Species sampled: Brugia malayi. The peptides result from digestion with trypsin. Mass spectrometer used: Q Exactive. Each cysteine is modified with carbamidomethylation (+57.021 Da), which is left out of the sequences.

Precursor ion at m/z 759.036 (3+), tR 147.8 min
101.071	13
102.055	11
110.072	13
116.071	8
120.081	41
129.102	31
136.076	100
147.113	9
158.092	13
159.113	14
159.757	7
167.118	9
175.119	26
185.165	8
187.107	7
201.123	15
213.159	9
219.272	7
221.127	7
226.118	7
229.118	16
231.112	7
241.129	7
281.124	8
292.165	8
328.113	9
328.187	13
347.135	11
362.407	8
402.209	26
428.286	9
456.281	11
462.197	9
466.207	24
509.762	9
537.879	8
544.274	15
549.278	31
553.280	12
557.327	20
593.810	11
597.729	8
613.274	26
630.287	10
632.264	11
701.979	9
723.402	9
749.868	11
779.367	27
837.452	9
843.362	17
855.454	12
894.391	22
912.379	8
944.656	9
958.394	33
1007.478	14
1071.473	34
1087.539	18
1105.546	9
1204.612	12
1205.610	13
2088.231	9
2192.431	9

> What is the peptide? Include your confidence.
KIDVTPSNYSVLDTEFGSM(ox)R, probability 99%

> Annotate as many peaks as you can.
immonium E 102.055; immonium F 120.081; immonium Y 136.076; y1-NH3 158.092; internal-SV-CO 159.113; y1 175.119; internal-VL-CO 185.165; internal-SV 187.107; internal-VT 201.123; internal-VL 213.159; internal-ID 229.118; internal-IDV 328.187; y4-CH4SO 402.209; a4 428.286; b4 456.281; internal-PSNY 462.197; y4 466.207; b9(2+) 509.762; b10-H2O(2+) 544.274; y5-CH4SO 549.278; b10(2+) 553.280; b5 557.327; b11-H2O(2+) 593.810; y5 613.274; b7-H2O 723.402; y7-CH4SO 779.367; b8-H2O 837.452; y7 843.362; b8 855.454; y8-CH4SO 894.391; y8 958.394; y9-CH4SO 1007.478; y9 1071.473; b10-H2O 1087.539; b10 1105.546; b11 1204.612; b11 M+1 1205.610

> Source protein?
p27 (Q17173), residues 7 to 26 (shared; other genes: 1).